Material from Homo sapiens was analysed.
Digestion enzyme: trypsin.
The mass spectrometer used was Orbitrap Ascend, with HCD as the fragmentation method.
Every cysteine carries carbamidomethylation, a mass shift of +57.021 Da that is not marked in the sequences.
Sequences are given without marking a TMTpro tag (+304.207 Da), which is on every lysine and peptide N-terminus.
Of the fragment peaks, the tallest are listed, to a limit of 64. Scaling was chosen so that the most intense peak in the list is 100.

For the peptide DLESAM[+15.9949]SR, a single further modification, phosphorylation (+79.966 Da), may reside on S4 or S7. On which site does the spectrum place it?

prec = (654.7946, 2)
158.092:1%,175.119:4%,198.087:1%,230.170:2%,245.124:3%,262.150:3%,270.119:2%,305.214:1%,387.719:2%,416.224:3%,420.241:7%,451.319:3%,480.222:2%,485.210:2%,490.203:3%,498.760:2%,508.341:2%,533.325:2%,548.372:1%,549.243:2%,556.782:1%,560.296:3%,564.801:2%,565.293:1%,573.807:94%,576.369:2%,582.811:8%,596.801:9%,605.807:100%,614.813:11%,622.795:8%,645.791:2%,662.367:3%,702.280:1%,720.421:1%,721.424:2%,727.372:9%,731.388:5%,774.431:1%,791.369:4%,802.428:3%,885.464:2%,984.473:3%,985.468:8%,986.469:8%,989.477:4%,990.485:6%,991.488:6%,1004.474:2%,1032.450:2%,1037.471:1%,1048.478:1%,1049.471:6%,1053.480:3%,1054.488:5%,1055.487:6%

The fragment evidence, y2 at 262.150 and y4 at 480.222, agrees with S4 but not with S7. Answer: S4 (DLES[+79.9663]AM[+15.9949]SR).

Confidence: near certain
Labelled peaks:
mz,ion
158.092,y1-NH3
175.119,y1
245.124,y2-NH3
262.150,y2
305.214,whole tag
416.224,y4-CH4SO
420.241,b1
480.222,y4
533.325,b2
549.243,y5-H3PO4
605.807,parent-H3PO4 2+
622.795,parent-CH4SO 2+
645.791,parent-H2O 2+
662.367,b3
731.388,b4-H3PO4
791.369,y7-H3PO4
802.428,b5-H3PO4